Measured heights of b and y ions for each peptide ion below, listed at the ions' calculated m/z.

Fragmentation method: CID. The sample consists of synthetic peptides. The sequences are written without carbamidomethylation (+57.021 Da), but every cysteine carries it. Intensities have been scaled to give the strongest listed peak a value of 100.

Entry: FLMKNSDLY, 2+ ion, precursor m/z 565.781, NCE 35
{182.081, 40} <y1>,
{261.160, 30} <b2>,
{295.165, 9} <y2>,
{317.673, 1} <b5^2>,
{361.189, 1} <b6^2>,
{370.185, 1} <y6^2>,
{392.200, 6} <b3>,
{410.192, 3} <y3>,
{418.702, 8} <b7^2>,
{435.705, 3} <y7^2>,
{475.244, 48} <b8^2>,
{492.247, 3} <y8^2>,
{497.224, 1} <y4>,
{520.295, 2} <b4>,
{611.267, 2} <y5>,
{634.338, 2} <b5>,
{721.370, 4} <b6>,
{739.362, 17} <y6>,
{836.397, 30} <b7>,
{870.403, 78} <y7>,
{949.481, 100} <b8>,
{983.487, 2} <y8>

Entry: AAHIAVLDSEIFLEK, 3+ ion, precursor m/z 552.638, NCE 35
{195.123, 1} <y3^2>,
{197.116, 1} <b4^2>,
{268.658, 3} <y4^2>,
{276.155, 10} <y2>,
{280.140, 2} <b3>,
{282.169, 8} <b6^2>,
{325.200, 19} <y5^2>,
{338.711, 22} <b7^2>,
{389.239, 20} <y3>,
{393.224, 2} <b4>,
{396.224, 26} <b8^2>,
{433.237, 31} <y7^2>,
{439.740, 24} <b9^2>,
{464.262, 6} <b5>,
{490.750, 26} <y8^2>,
{504.261, 78} <b10^2>,
{536.308, 87} <y4>,
{547.292, 1} <y9^2>,
{560.803, 16} <b11^2>,
{563.330, 42} <b6>,
{596.827, 2} <y10^2>,
{632.345, 3} <y11^2>,
{634.338, 17} <b12^2>,
{649.392, 100} <y5>,
{676.414, 39} <b7>,
{688.887, 1} <y12^2>,
{690.880, 25} <b13^2>,
{755.401, 40} <b14^2>,
{757.417, 1} <y13^2>,
{778.435, 19} <y6>,
{791.441, 24} <b8>,
{865.467, 21} <y7>,
{878.473, 4} <b9>,
{980.494, 19} <y8>,
{1007.516, 17} <b10>,
{1093.578, 1} <y9>,
{1120.600, 2} <b11>,
{1263.683, 1} <y11>,
{1267.668, 1} <b12>,
{1380.752, 1} <b13>

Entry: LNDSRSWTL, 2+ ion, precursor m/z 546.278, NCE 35
{228.134, 20} <b2>,
{233.150, 40} <y2>,
{337.167, 1} <b6^2>,
{343.161, 11} <b3>,
{375.201, 2} <y6^2>,
{419.229, 5} <y3>,
{430.193, 6} <b4>,
{430.206, 6} <b7^2>,
{480.730, 100} <b8^2>,
{489.736, 11} <y8^2>,
{506.261, 5} <y4>,
{586.294, 15} <b5>,
{662.362, 7} <y5>,
{673.326, 10} <b6>,
{749.394, 21} <y6>,
{859.406, 85} <b7>,
{864.421, 72} <y7>,
{960.453, 22} <b8>,
{978.464, 14} <y8>

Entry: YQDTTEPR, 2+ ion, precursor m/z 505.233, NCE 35
{175.119, 2} <y1>,
{272.172, 24} <y2>,
{292.129, 43} <b2>,
{359.672, 1} <y6^2>,
{401.214, 6} <y3>,
{407.156, 11} <b3>,
{423.701, 4} <y7^2>,
{502.262, 1} <y4>,
{603.310, 14} <y5>,
{609.251, 2} <b5>,
{718.337, 100} <y6>,
{738.294, 9} <b6>,
{835.347, 1} <b7>,
{846.395, 1} <y7>

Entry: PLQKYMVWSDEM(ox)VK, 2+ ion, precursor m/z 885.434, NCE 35
{339.203, 23} <b3>,
{393.217, 5} <y3>,
{467.298, 29} <b4>,
{505.237, 2} <y8^2>,
{522.259, 26} <y4>,
{567.294, 1} <b9^2>,
{570.757, 1} <y9^2>,
{624.808, 2} <b10^2>,
{630.361, 28} <b5>,
{637.286, 14} <y5>,
{652.289, 1} <y10^2>,
{716.336, 8} <y11^2>,
{724.318, 49} <y6>,
{761.401, 36} <b6>,
{762.847, 15} <b12^2>,
{780.365, 29} <y12^2>,
{812.381, 14} <b13^2>,
{836.907, 11} <y13^2>,
{860.470, 84} <b7>,
{910.398, 96} <y7>,
{1009.466, 56} <y8>,
{1046.549, 51} <b8>,
{1133.581, 10} <b9>,
{1140.506, 79} <y9>,
{1248.608, 36} <b10>,
{1303.570, 100} <y10>,
{1377.651, 8} <b11>,
{1431.665, 31} <y11>,
{1524.686, 5} <b12>,
{1559.723, 6} <y12>,
{1623.755, 5} <b13>

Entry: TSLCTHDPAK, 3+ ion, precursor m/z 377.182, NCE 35
{147.113, 2} <y1>,
{158.105, 1} <y3^2>,
{189.087, 19} <b2>,
{218.150, 1} <y2>,
{284.148, 5} <y5^2>,
{302.171, 1} <b3>,
{315.203, 32} <y3>,
{334.672, 3} <y6^2>,
{350.658, 3} <b6^2>,
{408.171, 16} <b7^2>,
{414.687, 17} <y7^2>,
{430.230, 3} <y4>,
{456.698, 2} <b8^2>,
{462.202, 4} <b4>,
{471.229, 100} <y8^2>,
{492.216, 1} <b9^2>,
{514.745, 65} <y9^2>,
{563.249, 1} <b5>,
{567.289, 1} <y5>,
{668.336, 2} <y6>,
{700.308, 1} <b6>,
{815.335, 1} <b7>,
{828.367, 1} <y7>

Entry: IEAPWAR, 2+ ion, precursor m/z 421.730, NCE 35
{175.119, 1} <y1>,
{243.134, 58} <b2>,
{246.156, 1} <y2>,
{265.148, 3} <y4^2>,
{300.666, 9} <y5^2>,
{314.171, 29} <b3>,
{365.188, 1} <y6^2>,
{411.224, 1} <b4>,
{432.235, 1} <y3>,
{529.288, 46} <y4>,
{600.325, 100} <y5>,
{668.340, 1} <b6>,
{729.368, 13} <y6>

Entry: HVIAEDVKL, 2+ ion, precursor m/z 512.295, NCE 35
{211.132, 1} <b4^2>,
{237.135, 39} <b2>,
{260.197, 15} <y2>,
{275.653, 1} <b5^2>,
{333.166, 2} <b6^2>,
{350.219, 8} <b3>,
{359.265, 66} <y3>,
{382.701, 1} <b7^2>,
{394.232, 1} <y7^2>,
{421.256, 3} <b4>,
{446.748, 7} <b8^2>,
{474.292, 4} <y4>,
{550.298, 6} <b5>,
{603.335, 2} <y5>,
{665.325, 100} <b6>,
{674.372, 12} <y6>,
{764.394, 68} <b7>,
{787.456, 71} <y7>,
{886.524, 10} <y8>,
{892.489, 4} <b8>

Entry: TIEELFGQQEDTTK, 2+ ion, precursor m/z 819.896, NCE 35
{248.160, 1} <y2>,
{344.182, 3} <b3>,
{349.208, 5} <y3>,
{425.201, 1} <y7^2>,
{453.712, 1} <y8^2>,
{464.235, 11} <y4>,
{473.224, 10} <b4>,
{527.246, 2} <y9^2>,
{586.308, 16} <b5>,
{593.278, 12} <y5>,
{648.309, 1} <y11^2>,
{721.336, 21} <y6>,
{733.377, 23} <b6>,
{790.398, 6} <b7>,
{849.395, 11} <y7>,
{906.416, 100} <y8>,
{918.457, 9} <b8>,
{1046.515, 8} <b9>,
{1053.485, 63} <y9>,
{1166.569, 14} <y10>,
{1175.558, 9} <b10>,
{1290.585, 6} <b11>,
{1295.611, 9} <y11>,
{1391.633, 4} <b12>,
{1424.654, 8} <y12>,
{1492.680, 4} <b13>

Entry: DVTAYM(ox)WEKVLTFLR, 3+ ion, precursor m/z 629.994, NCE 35
{215.103, 6} <b2>,
{218.139, 1} <y3^2>,
{268.663, 1} <y4^2>,
{288.203, 2} <y2>,
{316.150, 3} <b3>,
{325.205, 1} <y5^2>,
{374.739, 1} <y6^2>,
{387.187, 1} <b4>,
{435.271, 14} <y3>,
{438.787, 2} <y7^2>,
{503.308, 1} <y8^2>,
{536.319, 35} <y4>,
{550.251, 2} <b5>,
{570.755, 11} <b9^2>,
{596.348, 1} <y9^2>,
{620.289, 23} <b10^2>,
{649.403, 12} <y5>,
{669.866, 4} <y10^2>,
{676.831, 28} <b11^2>,
{697.286, 1} <b6>,
{727.355, 17} <b12^2>,
{748.472, 2} <y6>,
{751.397, 21} <y11^2>,
{786.916, 14} <y12^2>,
{800.889, 1} <b13^2>,
{837.440, 100} <y13^2>,
{857.431, 1} <b14^2>,
{876.567, 1} <y7>,
{883.365, 1} <b7>,
{886.974, 1} <y14^2>,
{1012.408, 3} <b8>,
{1140.503, 2} <b9>,
{1191.688, 1} <y9>,
{1239.571, 4} <b10>,
{1338.724, 1} <y10>,
{1352.656, 1} <b11>,
{1453.703, 1} <b12>

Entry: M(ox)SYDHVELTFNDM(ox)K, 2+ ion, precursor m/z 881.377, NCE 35
{294.148, 33} <y2>,
{398.138, 9} <b3>,
{409.175, 9} <y3>,
{496.213, 1} <b8^2>,
{507.234, 3} <y8^2>,
{513.165, 21} <b4>,
{523.218, 32} <y4>,
{625.298, 19} <y10^2>,
{650.224, 39} <b5>,
{670.286, 38} <y5>,
{677.293, 8} <b11^2>,
{682.811, 4} <y11^2>,
{734.806, 16} <b12^2>,
{749.292, 78} <b6>,
{764.343, 25} <y12^2>,
{771.334, 78} <y6>,
{807.859, 4} <y13^2>,
{808.324, 38} <b13^2>,
{884.418, 3} <y7>,
{991.419, 77} <b8>,
{1013.461, 99} <y8>,
{1092.467, 41} <b9>,
{1112.529, 40} <y9>,
{1239.535, 25} <b10>,
{1249.588, 35} <y10>,
{1353.578, 17} <b11>,
{1364.615, 24} <y11>,
{1468.605, 100} <b12>,
{1527.678, 1} <y12>,
{1615.640, 7} <b13>

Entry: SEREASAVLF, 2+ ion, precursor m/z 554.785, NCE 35
{166.086, 4} <y1>,
{217.082, 1} <b2>,
{279.170, 26} <y2>,
{287.135, 1} <b5^2>,
{330.651, 1} <b6^2>,
{366.170, 1} <b7^2>,
{373.183, 1} <b3>,
{378.239, 2} <y3>,
{415.704, 19} <b8^2>,
{446.748, 1} <y8^2>,
{449.276, 5} <y4>,
{472.246, 100} <b9^2>,
{502.226, 1} <b4>,
{511.269, 1} <y9^2>,
{536.308, 5} <y5>,
{573.263, 3} <b5>,
{607.345, 1} <y6>,
{660.295, 1} <b6>,
{731.332, 7} <b7>,
{736.388, 1} <y7>,
{830.400, 54} <b8>,
{892.489, 1} <y8>,
{943.484, 16} <b9>

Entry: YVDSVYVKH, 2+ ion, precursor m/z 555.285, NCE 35
{156.077, 2} <y1>,
{263.139, 24} <b2>,
{284.172, 11} <y2>,
{323.190, 1} <y5^2>,
{366.706, 2} <y6^2>,
{378.166, 19} <b3>,
{383.240, 7} <y3>,
{424.219, 29} <y7^2>,
{465.198, 12} <b4>,
{473.753, 13} <y8^2>,
{546.303, 57} <y4>,
{564.266, 10} <b5>,
{645.372, 12} <y5>,
{727.330, 6} <b6>,
{732.404, 25} <y6>,
{826.398, 9} <b7>,
{847.431, 100} <y7>,
{946.499, 3} <y8>,
{954.493, 5} <b8>

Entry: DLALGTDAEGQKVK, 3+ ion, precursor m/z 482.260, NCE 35
{147.113, 1} <y1>,
{229.118, 20} <b2>,
{246.181, 1} <y2>,
{280.182, 1} <y5^2>,
{300.155, 13} <b3>,
{344.703, 1} <y6^2>,
{374.276, 1} <y3>,
{380.222, 1} <y7^2>,
{413.239, 8} <b4>,
{437.735, 4} <y8^2>,
{488.259, 2} <y9^2>,
{502.335, 1} <y4>,
{559.356, 2} <y5>,
{571.309, 1} <b6>,
{573.312, 36} <y11^2>,
{600.299, 3} <b12^2>,
{608.830, 100} <y12^2>,
{649.833, 2} <b13^2>,
{665.372, 1} <y13^2>,
{686.336, 1} <b7>,
{688.399, 2} <y6>,
{757.373, 1} <b8>,
{759.436, 1} <y7>,
{874.463, 1} <y8>,
{886.415, 1} <b9>,
{943.437, 1} <b10>,
{975.511, 1} <y9>,
{1032.532, 1} <y10>,
{1071.495, 1} <b11>